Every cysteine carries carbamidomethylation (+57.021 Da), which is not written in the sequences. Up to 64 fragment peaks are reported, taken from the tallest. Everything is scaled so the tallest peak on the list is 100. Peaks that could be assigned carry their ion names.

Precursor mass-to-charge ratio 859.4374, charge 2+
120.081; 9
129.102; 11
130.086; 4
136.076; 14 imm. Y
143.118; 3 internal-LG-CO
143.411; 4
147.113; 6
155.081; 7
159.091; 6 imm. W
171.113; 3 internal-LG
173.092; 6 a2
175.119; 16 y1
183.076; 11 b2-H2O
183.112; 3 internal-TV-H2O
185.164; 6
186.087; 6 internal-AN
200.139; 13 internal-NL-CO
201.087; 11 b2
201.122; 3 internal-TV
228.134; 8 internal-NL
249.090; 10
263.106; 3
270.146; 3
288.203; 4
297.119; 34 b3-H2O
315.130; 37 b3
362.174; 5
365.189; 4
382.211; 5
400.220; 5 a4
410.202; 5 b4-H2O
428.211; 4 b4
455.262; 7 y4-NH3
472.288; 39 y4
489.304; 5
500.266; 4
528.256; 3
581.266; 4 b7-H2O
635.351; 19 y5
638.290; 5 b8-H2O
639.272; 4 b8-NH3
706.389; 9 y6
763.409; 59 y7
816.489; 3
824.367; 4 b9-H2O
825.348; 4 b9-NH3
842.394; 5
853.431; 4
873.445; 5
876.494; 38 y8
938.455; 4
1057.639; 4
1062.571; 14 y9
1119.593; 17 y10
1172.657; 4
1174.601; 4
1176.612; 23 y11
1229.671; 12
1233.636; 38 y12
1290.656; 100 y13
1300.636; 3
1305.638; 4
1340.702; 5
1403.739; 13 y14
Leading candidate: EANLGGGGWLGAYPTVR
Est. probability: 99%
Theoretical neutral mass: 1716.8584 Da
Matched intensity: 79%
Bonds covered: 13 of 16
Measured neutral mass: 1716.860 Da
Order taken from the database: E1-A2, P14-V16

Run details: Digestion enzyme: trypsin. Tandem mass spectra were obtained on Q Exactive HF by means of HCD fragmentation.